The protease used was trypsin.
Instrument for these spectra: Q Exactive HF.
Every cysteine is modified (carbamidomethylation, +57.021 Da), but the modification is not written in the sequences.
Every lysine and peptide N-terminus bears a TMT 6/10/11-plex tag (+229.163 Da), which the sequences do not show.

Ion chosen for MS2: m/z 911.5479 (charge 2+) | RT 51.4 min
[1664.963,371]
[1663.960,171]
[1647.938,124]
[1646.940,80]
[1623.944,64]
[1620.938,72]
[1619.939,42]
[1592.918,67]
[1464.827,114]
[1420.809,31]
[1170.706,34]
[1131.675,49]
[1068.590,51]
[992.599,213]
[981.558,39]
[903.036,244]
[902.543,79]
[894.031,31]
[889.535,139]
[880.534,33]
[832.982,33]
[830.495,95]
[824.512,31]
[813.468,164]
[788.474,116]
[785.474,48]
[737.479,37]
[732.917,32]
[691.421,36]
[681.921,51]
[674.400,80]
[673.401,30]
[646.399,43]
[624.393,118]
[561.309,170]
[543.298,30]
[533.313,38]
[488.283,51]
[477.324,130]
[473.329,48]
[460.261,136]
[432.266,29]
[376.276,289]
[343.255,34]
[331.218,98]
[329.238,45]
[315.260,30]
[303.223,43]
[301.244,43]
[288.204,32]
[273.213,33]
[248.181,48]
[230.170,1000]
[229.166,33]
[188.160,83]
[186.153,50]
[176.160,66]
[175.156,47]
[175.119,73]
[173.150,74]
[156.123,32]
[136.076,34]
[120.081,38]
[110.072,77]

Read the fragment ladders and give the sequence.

Since the precursor at m/z 911.5479 has charge 2+, its neutral mass is 1821.081 Da.

y series from the C-terminal end, starting value H2O + H+ (19.018):
y1 376.276: +357.258 = K(+229.16)
y2 477.324: +101.048 = T
y3 624.393: +147.069 = F
y4 737.479: +113.086 = L/I
y5 824.512: +87.033 = S
y7 992.599: +168.087 = a gap that could be A + P
From the last y ion to the whole peptide (MH+): 829.49 = an unassigned stretch

Take a proton (1.007) as the start and read the b series from the N-terminus:
b1 331.218: +330.211 = T with the terminal +229.16
b2 460.261: +129.043 = E
b3 561.309: +101.048 = T
b4 674.400: +113.091 = L/I
b5 830.495: +156.095 = R

Sequence with mass gaps: TETLR<168.087>SLFTK. L stands for leucine or isoleucine, which have the same mass.

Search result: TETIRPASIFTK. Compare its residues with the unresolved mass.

168.087: PA, 168.090 by calculation
The peptide's calculated mass is 1821.077 Da.

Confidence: secure
What each peak is:
- 120.08: Imm-F
- 230.17: tag ion
- 303.22: a1
- 331.22: b1
- 376.28: y1
- 432.27: a2
- 460.26: b2
- 477.32: y2
- 533.31: a3
- 543.30: b3-H2O
- 561.31: b3
- 624.39: y3
- 646.40: a4
- 674.40: b4
- 681.92: y10 2+
- 737.48: y4
- 813.47: b5-NH3
- 824.51: y5
- 830.50: b5
- 902.54: p-H2O 2+
- 903.04: p-NH3 2+
- 981.56: b7-NH3
- 992.60: y7
- 1068.59: b8-NH3
- 1131.68: y8-NH3